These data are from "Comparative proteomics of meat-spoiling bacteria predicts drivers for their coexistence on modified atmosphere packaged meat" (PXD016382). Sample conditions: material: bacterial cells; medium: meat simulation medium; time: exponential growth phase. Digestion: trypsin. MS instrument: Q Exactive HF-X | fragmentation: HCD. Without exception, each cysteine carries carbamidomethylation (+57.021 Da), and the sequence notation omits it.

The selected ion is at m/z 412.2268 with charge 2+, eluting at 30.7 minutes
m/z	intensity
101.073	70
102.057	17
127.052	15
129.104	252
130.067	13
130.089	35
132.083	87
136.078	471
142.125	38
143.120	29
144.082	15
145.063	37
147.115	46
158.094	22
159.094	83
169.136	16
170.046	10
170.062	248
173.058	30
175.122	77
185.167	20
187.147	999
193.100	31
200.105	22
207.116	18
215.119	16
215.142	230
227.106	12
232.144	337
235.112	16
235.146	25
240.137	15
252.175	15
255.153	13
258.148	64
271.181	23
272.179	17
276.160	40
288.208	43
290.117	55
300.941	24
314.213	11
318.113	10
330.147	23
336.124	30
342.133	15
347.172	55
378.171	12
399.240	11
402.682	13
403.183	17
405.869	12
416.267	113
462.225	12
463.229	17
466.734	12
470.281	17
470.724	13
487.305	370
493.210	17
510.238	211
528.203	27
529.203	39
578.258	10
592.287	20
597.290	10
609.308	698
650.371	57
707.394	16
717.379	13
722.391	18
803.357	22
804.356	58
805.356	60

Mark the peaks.
175.12 = y1, 232.14 = y2, 347.17 = y3, 510.24 = y4, 609.31 = y5, 722.39 = y6, 215.14 = b2, 314.21 = b3, 158.09 = y1-NH3, 215.12 = y2-NH3, 330.15 = y3-NH3, 493.21 = y4-NH3, 187.15 = a2, 378.17 = internal VYD, 136.08 = imm. Y

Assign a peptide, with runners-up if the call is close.
TIVYDGR - very high
Apparently also in the isolation window: DGYAQIR [z=2] - 173.06 = b2, 288.21 = y2, 336.12 = b3, 416.27 = y3, 487.31 = y4, 650.37 = y5, 707.39 = y6